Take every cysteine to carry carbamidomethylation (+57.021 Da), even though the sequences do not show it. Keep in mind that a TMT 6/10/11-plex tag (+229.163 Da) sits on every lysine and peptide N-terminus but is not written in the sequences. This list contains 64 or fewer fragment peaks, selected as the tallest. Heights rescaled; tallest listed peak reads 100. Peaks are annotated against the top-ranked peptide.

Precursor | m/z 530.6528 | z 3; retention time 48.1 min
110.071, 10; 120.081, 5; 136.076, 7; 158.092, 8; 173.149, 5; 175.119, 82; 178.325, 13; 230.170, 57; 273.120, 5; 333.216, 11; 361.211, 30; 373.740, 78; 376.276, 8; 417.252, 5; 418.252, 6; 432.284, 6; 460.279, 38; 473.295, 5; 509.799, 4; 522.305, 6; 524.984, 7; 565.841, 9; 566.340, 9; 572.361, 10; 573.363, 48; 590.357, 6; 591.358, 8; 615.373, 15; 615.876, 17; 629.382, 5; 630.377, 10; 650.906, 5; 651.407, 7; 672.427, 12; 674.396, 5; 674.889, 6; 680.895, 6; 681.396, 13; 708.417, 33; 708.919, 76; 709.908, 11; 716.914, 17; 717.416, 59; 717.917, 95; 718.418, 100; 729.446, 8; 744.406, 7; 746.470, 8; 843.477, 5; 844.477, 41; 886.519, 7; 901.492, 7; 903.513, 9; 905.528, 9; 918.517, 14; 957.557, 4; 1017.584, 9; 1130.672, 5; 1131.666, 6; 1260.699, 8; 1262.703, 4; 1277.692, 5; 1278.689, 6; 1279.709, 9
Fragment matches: y(1) +R (175.119) | y(4) +VKD (746.470) | y(4)^2+ (373.740) | y(6) +GD (918.517) | y(7) +V (1017.584) | y(8) +L (1130.672) | y(8)^2+ (565.841) | y(9)^2+ +V (615.373) | b(1) +M (361.211) | b(2) +V (460.279) | b(3) +L (573.363) | b(4) +V (672.427) | b(5) +G (729.446) | b(6) +D (844.477) | b(8)^2+ +VK (650.906) | b(9)^2+ +D (708.417) | y(1)-NH3 (158.092) | y(2)-NH3 (273.120) | y(3)-NH3 (630.377) | y(5)-H2O (843.477) | y(6)-NH3 (901.492) | a(1) (333.216) | a(2) (432.284) | internal KD (473.295) | internal DVK (572.361) | internal GDVK (629.382) | tag ion (230.170) | y(8)^2+ iso1 (566.340) | y(9)^2+ iso1 (615.876) | b(8)^2+ iso1 (651.407) | y(8) iso1 (1131.666)
Peptide candidates:
  MVLVGDVKDR (prob. 99%)
Explained intensity: 53%; Bonds covered: 8 of 9; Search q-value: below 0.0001; Neutral mass: 1588.937 Da; Order not shown by the fragments: V7-K8

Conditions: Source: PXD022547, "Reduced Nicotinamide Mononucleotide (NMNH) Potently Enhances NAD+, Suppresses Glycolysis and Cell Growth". The sample was taken from Homo sapiens. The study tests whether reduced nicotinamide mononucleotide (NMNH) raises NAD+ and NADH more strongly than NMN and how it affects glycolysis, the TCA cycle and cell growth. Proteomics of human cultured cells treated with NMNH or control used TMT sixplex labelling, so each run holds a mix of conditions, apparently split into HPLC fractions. Recorded for this sample: material: cultured cells. Protease used: trypsin. Fragmentation was carried out by HCD, with Orbitrap Fusion Lumos as the instrument.